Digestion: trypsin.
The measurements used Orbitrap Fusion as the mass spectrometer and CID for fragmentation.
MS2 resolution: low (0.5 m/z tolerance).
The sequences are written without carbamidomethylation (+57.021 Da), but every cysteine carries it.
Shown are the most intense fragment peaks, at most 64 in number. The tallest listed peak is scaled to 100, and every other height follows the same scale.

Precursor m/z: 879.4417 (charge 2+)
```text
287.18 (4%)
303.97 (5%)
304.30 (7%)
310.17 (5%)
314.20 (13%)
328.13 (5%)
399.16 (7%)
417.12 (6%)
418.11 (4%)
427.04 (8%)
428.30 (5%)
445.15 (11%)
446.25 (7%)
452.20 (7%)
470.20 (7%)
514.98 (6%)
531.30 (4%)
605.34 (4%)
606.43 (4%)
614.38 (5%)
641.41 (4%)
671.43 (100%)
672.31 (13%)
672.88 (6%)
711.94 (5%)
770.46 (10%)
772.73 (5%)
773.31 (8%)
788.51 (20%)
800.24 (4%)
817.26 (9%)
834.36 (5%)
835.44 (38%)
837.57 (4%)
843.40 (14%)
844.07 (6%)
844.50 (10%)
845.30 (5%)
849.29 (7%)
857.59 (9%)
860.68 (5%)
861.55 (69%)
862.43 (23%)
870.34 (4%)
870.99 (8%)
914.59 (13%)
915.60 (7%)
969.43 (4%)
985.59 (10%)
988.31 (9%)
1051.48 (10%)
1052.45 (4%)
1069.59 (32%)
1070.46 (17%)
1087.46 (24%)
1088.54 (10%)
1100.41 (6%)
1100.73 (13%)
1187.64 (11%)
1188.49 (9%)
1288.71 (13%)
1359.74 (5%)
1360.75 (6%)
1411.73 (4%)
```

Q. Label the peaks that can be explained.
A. 671.43 y6; 1069.59 b12-H2O; 1087.46 b12; 1070.46 b12-H2O isotope; 1288.71 y13; 914.59 y9; 672.31 y6 isotope; 1100.73 y11; 1187.64 y12; 1088.54 b12 isotope; 770.46 y7; 985.59 y10; 857.59 y8; 1188.49 y12 isotope; 988.31 b11; 773.31 b8; 452.20 b5-H2O; 470.20 b5; 399.16 b4; 915.60 y9 isotope; 310.17 b3-H2O; 1359.74 y14; 328.13 b3; 1411.73 b15

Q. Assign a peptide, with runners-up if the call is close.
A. TPEAATSDAGSVPVQVTK
Confidence: firm, 99%

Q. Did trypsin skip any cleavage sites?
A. Zero.

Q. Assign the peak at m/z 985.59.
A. At m/z 985.59: y10, corresponding to the last 10 residues (AGSVPVQVTK), charge 1+.

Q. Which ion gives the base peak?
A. m/z 671.43 = y6; the last 6 residues (PVQVTK), charge 1+.